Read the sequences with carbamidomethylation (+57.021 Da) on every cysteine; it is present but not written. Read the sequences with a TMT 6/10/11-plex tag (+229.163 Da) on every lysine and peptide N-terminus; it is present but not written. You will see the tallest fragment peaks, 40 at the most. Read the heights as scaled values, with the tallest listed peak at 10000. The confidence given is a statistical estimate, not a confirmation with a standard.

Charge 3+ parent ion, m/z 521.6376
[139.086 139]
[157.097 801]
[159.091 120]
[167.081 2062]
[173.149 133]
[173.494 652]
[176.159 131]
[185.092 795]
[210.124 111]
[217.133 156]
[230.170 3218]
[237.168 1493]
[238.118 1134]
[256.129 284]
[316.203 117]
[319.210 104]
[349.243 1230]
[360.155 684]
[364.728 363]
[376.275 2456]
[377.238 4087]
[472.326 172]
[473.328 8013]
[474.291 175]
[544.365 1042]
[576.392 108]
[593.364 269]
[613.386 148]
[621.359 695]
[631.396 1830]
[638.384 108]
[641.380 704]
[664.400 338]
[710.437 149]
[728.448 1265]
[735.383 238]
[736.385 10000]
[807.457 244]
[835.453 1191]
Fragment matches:
ion	m/z
PS-CO internal	157.097
PS-H2O internal	167.081
PS internal	185.092
tag ion	230.170
y2++	237.168
PSA-H2O internal	238.118
PSA internal	256.129
y4++	316.203
a1	349.243
PFD internal	360.155
y5++	364.728
y1	376.275
b1	377.238
y2	473.328
b2	474.291
y3	544.365
a3	593.364
y4-H2O	613.386
b3	621.359
y4	631.396
y5-H2O	710.437
y5	728.448
b4	736.385
a5	807.457
b5	835.453
Leading candidate: FPFDVPSAPK
How sure: confident
Modified residues: only the fixed ones; Error: -0.0 ppm; Share of listed intensity explained: 93%; Bonds covered: 9 of 9; Neutral mass: 1561.891 Da; Order not shown by the fragments: none

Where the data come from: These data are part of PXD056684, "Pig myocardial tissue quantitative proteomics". This sample is of Sus scrofa domesticus origin. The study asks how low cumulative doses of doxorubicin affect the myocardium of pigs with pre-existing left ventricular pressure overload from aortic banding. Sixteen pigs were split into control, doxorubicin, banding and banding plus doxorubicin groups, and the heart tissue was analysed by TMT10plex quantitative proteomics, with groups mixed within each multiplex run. Sample details: strain: Large White; material: myocardial tissue. enzyme=trypsin. Fragmentation by HCD; spectra measured on Orbitrap Fusion.